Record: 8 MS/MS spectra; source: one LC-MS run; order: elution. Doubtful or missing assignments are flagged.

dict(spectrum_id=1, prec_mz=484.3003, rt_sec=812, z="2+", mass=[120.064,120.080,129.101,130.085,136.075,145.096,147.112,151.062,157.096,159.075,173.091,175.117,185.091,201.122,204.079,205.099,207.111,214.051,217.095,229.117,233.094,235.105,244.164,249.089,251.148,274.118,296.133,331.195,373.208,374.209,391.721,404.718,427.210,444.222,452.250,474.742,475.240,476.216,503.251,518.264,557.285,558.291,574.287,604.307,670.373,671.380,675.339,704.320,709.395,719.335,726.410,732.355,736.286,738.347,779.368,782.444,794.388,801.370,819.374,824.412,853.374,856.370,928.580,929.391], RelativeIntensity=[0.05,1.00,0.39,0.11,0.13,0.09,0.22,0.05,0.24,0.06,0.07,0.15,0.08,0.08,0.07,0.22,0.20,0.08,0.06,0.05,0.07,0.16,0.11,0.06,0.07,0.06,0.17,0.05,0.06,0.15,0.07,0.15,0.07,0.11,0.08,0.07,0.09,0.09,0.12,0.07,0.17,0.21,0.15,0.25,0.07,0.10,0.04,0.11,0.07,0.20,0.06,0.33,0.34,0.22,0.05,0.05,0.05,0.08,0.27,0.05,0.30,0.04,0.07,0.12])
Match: KLAPAVSPGK, 0.60
Explained peaks: 147.112 y1 | 726.410 y8 | 129.101 y1-H2O | 130.085 y1-NH3 | 709.395 y8-NH3

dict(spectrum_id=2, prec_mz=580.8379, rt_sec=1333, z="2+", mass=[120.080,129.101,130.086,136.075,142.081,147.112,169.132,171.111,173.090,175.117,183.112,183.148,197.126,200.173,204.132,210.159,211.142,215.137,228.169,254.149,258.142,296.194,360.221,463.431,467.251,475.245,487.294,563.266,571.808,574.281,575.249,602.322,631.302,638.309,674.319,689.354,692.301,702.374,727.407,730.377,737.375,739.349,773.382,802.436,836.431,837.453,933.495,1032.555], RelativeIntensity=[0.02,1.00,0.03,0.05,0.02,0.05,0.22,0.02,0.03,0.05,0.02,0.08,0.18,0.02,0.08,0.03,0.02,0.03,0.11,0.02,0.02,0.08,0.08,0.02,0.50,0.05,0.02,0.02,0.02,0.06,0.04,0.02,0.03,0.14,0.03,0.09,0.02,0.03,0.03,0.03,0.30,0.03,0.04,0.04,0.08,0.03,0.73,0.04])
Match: KVPVVYDGVGK, 0.99
PTMs: none; Elemental formula: C54H89N13O15; Order taken from the database: P3-V4, G8-V9
Explained peaks: 147.112 y1 | 204.132 y2 | 360.221 y4 | 475.245 y5 | 638.309 y6 | 737.375 y7 | 933.495 y9 | 467.251 y9 2+ | 1032.555 y10 | 228.169 b2 | 129.101 y1-H2O | 130.086 y1-NH3 | 210.159 b2-H2O | 211.142 b2-NH3 | 200.173 a2 | 169.132 internal VP-CO | 197.126 internal VP | 296.194 internal VPV | 574.281 internal PVVYD | 631.302 internal PVVYDG | 136.075 imm Y

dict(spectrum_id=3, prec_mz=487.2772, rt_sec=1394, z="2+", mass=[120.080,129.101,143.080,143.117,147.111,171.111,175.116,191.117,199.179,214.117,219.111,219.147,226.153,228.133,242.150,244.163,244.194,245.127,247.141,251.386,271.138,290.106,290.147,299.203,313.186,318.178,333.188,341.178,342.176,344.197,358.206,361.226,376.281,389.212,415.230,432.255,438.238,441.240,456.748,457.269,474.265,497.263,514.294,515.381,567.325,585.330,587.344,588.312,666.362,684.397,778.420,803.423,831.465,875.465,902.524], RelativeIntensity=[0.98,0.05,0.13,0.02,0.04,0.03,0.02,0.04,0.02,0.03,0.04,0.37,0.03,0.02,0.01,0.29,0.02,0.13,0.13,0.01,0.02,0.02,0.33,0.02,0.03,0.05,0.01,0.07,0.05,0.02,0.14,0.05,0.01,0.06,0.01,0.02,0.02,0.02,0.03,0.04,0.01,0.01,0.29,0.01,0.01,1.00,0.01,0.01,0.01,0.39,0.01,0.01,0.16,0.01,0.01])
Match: AAFVAGVNPK, 0.99
PTMs: none; Elemental formula: C45H72N12O12; Order taken from the database: none
Explained peaks: 147.111 y1 | 244.163 y2 | 358.206 y3 | 457.269 y4 | 514.294 y5 | 585.330 y6 | 684.397 y7 | 831.465 y8 | 143.080 b2 | 290.147 b3 | 389.212 b4 | 129.101 y1-H2O | 226.153 y2-H2O | 341.178 y3-NH3 | 497.263 y5-NH3 | 143.117 internal VA-CO | 171.111 internal VA | 191.117 internal AF-CO | 214.117 internal VN | 219.111 internal AF | 219.147 internal FV-CO | 228.133 internal VAG | 247.141 internal FV | 271.138 internal GVN | 318.178 internal AFV | 342.176 internal AGVN | 120.080 imm F

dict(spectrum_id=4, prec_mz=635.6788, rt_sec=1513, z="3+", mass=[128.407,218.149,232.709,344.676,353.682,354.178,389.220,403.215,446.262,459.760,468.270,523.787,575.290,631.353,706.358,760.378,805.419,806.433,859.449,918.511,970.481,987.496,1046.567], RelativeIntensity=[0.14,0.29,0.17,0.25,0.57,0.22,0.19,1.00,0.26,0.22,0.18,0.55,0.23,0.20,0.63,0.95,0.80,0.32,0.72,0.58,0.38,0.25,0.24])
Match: VRHPSEVLQVGQEVEAK, 0.90
PTMs: none; Elemental formula: C82H137N25O27; Order taken from the database: V1-E6, G11-E13, V14-E15, A16-K17
Explained peaks: 218.149 y2 | 446.262 y4 | 760.378 y7 | 859.449 y8 | 987.496 y9 | 706.358 b6 | 353.682 b6 2+ | 805.419 b7 | 403.215 b7 2+ | 918.511 b8 | 459.760 b8 2+ | 1046.567 b9 | 523.787 b9 2+ | 970.481 y9-NH3 | 344.676 b6-H2O 2+

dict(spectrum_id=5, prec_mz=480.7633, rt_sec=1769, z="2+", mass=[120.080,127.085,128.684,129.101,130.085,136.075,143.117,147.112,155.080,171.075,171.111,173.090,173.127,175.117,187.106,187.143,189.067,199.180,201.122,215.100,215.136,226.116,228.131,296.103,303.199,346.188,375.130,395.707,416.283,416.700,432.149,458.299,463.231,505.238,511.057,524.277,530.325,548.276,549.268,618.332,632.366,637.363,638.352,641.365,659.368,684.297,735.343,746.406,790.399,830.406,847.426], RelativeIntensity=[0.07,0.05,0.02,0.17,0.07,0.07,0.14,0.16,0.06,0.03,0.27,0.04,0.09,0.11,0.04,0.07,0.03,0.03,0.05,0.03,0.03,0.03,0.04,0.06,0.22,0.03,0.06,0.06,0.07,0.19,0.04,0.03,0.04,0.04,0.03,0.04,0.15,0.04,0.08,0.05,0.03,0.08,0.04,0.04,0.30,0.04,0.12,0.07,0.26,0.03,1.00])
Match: LGMENIGVK, 0.99
PTMs: none; Elemental formula: C41H73N11O13S; Order taken from the database: G7-V8
Explained peaks: 147.112 y1 | 303.199 y3 | 416.283 y4 | 530.325 y5 | 659.368 y6 | 790.399 y7 | 395.707 y7 2+ | 847.426 y8 | 171.111 b2 | 129.101 y1-H2O | 130.085 y1-NH3 | 830.406 y8-NH3 | 143.117 a2 | 189.067 internal GM | 228.131 internal NI | 375.130 internal MEN | 432.149 internal GMEN

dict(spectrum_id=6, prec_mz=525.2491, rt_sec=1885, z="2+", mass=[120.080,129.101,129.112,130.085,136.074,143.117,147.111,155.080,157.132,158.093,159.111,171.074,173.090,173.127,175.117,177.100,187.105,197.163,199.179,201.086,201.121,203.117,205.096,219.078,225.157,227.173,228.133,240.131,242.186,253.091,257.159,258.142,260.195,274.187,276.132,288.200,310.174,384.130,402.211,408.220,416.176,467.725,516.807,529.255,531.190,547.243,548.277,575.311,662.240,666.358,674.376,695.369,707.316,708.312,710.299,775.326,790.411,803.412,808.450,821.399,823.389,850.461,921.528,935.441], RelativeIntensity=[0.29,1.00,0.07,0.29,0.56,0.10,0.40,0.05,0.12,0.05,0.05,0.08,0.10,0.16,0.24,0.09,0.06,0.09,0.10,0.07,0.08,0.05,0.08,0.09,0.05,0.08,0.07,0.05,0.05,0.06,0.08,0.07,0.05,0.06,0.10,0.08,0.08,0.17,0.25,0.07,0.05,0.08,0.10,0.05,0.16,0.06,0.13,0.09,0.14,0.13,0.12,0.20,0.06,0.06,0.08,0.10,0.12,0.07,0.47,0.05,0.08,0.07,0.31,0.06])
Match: DMHFMLQK, 0.98
PTMs: none; Elemental formula: C46H72N12O12S2; Order taken from the database: none
Explained peaks: 147.111 y1 | 666.358 y5 | 803.412 y6 | 402.211 y6 2+ | 467.725 y7 2+ | 384.130 b3 | 531.190 b4 | 662.240 b5 | 775.326 b6 | 129.101 y1-H2O | 130.085 y1-NH3 | 257.159 y2-H2O | 258.142 y2-NH3 | 219.078 a2 | 529.255 internal HFML | 120.080 imm F
Another precursor seems to contribute: KLLSSLGGFK/2 at m/z 525.32, with 242.186 b2 | 408.220 y4 | 695.369 y7 | 808.450 y8 | 921.528 y9

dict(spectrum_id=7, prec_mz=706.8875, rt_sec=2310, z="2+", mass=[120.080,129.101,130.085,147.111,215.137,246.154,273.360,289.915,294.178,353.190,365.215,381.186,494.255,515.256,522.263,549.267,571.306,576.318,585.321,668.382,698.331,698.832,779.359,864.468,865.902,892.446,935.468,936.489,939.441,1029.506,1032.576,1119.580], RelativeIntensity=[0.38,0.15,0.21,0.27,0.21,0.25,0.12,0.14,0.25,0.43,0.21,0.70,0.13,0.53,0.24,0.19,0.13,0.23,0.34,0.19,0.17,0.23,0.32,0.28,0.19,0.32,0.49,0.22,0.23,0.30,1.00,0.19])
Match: SGVHPAPAFAIAFK, 0.99
PTMs: none; Elemental formula: C68H101N17O16; Order taken from the database: S1-V3, P5-A6, P7-A10
Explained peaks: 147.111 y1 | 294.178 y2 | 365.215 y3 | 1032.576 y10 | 585.321 y11 2+ | 381.186 b4 | 549.267 b6 | 935.468 b10 | 1119.580 b12 | 129.101 y1-H2O | 130.085 y1-NH3 | 353.190 a4 | 120.080 imm F
Another precursor seems to contribute: DGLVHISMLSDAR/2 at m/z 707.36, with 246.154 y2 | 522.263 b5 | 779.359 y7 | 892.446 y8 | 1029.506 y9

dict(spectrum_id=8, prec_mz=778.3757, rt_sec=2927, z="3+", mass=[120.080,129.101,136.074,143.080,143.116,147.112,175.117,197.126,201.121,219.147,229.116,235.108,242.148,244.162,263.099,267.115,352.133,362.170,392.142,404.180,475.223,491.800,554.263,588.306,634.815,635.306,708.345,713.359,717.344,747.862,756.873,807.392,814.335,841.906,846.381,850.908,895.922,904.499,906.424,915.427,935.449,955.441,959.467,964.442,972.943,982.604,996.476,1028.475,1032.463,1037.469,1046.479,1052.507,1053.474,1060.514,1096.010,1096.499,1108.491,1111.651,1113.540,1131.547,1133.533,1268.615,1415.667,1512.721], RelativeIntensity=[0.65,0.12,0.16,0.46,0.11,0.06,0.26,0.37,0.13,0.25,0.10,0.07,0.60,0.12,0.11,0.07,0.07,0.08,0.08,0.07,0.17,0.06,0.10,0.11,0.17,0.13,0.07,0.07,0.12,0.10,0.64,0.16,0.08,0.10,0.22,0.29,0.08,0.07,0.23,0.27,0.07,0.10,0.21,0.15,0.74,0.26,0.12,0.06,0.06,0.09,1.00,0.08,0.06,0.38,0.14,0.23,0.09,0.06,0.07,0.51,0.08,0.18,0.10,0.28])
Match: AAVFDESTPFHATLEELANDR, 0.99
PTMs: none; Elemental formula: C102H153N27O36; Order taken from the database: N19-D20
Explained peaks: 175.117 y1 | 404.180 y3 | 475.223 y4 | 588.306 y5 | 717.344 y6 | 846.381 y7 | 959.467 y8 | 1060.514 y9 | 1131.547 y10 | 1268.615 y11 | 634.815 y11 2+ | 1415.667 y12 | 708.345 y12 2+ | 1512.721 y13 | 756.873 y13 2+ | 807.392 y14 2+ | 850.908 y15 2+ | 915.427 y16 2+ | 972.943 y17 2+ | 1046.479 y18 2+ | 1096.010 y19 2+ | 143.080 b2 | 242.148 b3 | 1113.540 y10-H2O | 747.862 y13-H2O 2+ | 841.906 y15-H2O 2+ | 906.424 y16-H2O 2+ | 964.442 y17-NH3 2+ | 1037.469 y18-H2O 2+ | 235.108 internal FD-CO | 263.099 internal FD | 362.170 internal VFD | 392.142 internal FDE | 554.263 internal PFHAT | 120.080 imm F

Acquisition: The peptides result from digestion with trypsin. Data were collected with HCD fragmentation on Orbitrap Exploris 480.